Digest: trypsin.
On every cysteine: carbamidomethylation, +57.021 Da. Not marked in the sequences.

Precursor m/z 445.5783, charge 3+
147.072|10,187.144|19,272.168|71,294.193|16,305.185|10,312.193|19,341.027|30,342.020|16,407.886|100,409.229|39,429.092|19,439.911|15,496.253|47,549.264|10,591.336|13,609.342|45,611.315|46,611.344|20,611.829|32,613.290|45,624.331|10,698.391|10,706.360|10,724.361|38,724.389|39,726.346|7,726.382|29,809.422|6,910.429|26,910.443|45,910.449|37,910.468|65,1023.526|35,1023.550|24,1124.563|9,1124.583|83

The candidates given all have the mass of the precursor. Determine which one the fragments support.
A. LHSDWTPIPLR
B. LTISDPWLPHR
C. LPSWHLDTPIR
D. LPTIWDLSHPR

Candidate D: LPTIWDLSHPR. How many b and y ions does each candidate match? 1 for A, 3 for B, 2 for C and 12 for D.

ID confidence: 99%
Peak labels: 1124.583 -> y9, 272.168 -> y2, 496.253 -> y4, 611.315 -> y10^2+, 609.342 -> y5, 613.290 -> int PTIWD, 409.229 -> y3, 724.361 -> y6, 910.449 -> y7, 1023.526 -> y8, 726.382 -> b6, 611.344 -> b5, 312.193 -> b3, 439.911 -> parent-NH3^3+, 591.336 -> y5-H2O, 706.360 -> y6-H2O